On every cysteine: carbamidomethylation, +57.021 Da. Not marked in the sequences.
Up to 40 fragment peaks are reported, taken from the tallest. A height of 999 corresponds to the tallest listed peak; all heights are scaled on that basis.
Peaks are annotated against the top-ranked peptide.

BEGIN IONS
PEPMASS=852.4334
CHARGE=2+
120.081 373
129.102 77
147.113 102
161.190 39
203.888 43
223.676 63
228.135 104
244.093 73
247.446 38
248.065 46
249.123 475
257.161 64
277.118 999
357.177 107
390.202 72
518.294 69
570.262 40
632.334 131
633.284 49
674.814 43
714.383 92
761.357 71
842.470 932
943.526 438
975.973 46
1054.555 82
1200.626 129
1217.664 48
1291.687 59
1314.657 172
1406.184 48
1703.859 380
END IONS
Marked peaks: y1 +K at 147.113, y4 +DKQ at 518.294, y5 +N at 632.334, y7 +PL at 842.470, y8 +T at 943.526, y10 +EQ at 1200.626, y11 +N at 1314.657, y12²⁺ +I at 714.383, b2 +FE at 277.118, b3 +I at 390.202, b5 +NE at 633.284, b6 +Q at 761.357, y1-H2O at 129.102, y2-H2O at 257.161, y9-NH3 at 1054.555, a2 at 249.123, parent at 1703.859, internal IN at 228.135, internal NE at 244.093, internal EIN at 357.177, immonium F at 120.081
Peptide call: FEINEQTPLNDKQK (almost certain, 99%)
Formula: C74H118N20O26
Calculated mass: 1702.8526 Da
Share of listed intensity explained: 91%
Cleavages seen: 9 of 13
Organism: Nitrososphaera viennensis
Neutral mass: 1702.852 Da
Stretches of unproven order: F1-E2, P8-L9, D11-Q13

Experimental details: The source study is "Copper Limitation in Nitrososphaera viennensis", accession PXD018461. Origin (species): Nitrososphaera viennensis EN76. Experimental condition: strain: EN76; material: cells; treatment: copper limitation (TETA chelator); time: 13 days; extract: TRIzol protein extract. Proteins were subjected to digestion with trypsin. Which instrument? Q Exactive Plus. Processing: isotope clusters collapsed and converted to charge 1; other peaks left as measured.